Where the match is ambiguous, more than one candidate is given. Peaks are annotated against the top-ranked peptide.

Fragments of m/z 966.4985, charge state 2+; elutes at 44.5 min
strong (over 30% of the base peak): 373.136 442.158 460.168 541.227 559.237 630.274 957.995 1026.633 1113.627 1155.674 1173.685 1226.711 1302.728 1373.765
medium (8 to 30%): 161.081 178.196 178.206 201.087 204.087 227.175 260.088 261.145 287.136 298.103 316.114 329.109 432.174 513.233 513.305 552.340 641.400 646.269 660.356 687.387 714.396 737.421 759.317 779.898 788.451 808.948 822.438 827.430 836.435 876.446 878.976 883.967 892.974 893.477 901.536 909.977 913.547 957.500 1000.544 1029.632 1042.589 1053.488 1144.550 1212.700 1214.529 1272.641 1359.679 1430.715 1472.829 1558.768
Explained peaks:
  261.15 y2 +LE
  660.36 y6
  788.45 y7 +K
  901.54 y8 +L
  1029.63 y9 +K
  1173.69 y11 +GS
  1302.73 y12 +E
  1373.77 y13 +A
  687.39 y13 2+
  1472.83 y14 +V
  808.95 y16 2+ +GS
  909.98 y18 2+ +SD
  201.09 b2 +[+42.0106]-AS
  316.11 b3 +D
  373.14 b4 +G
  460.17 b5 +S
  559.24 b6 +V
  630.27 b7 +A
  759.32 b8 +E
  1144.55 b12
  1272.64 b13 +K
  1359.68 b14 +S
  1430.72 b15 +A
  1558.77 b16 +Q
  779.90 b16 2+
  836.44 b17 2+ +L
  892.97 b18 2+ +L
  1155.67 y11-H2O
  298.10 b3-H2O
  442.16 b5-H2O
  541.23 b6-H2O
  827.43 b17-H2O 2+
  883.97 b18-H2O 2+
  432.17 a5
  957.50 precursor-H2O 2+
  958.00 precursor-NH3 2+
  227.18 internal LL
  260.09 internal SDG
  287.14 internal SAQ
  893.48 b18 2+ isotope
Peptide candidates:
  [+42.0106]-ASDGSVAEGSKLKSAQLLE (confidence 0.99)
PTMs: acetylation on the N-terminus
Elemental formula: C81H138N22O32
Monoisotopic mass: 1930.9848 Da
Precursor mass error: -1.2 ppm
Share of listed intensity explained: 72%
Bonds covered: 17 of 18
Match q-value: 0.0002
Protein: SCP2 domain-containing protein (LOC112276349, A9RMZ1)
Species: Physcomitrium patens
Measured neutral mass: 1930.982 Da
Order taken from the database: G9-S10

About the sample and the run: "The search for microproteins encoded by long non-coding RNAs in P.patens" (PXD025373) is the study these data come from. Species of origin: Physcomitrium patens. Sample details: material: gametophore; extract: endogenous peptides. The analysis was done without digesting the sample with a protease. Fragmentation was carried out by HCD, with Q Exactive HF as the instrument.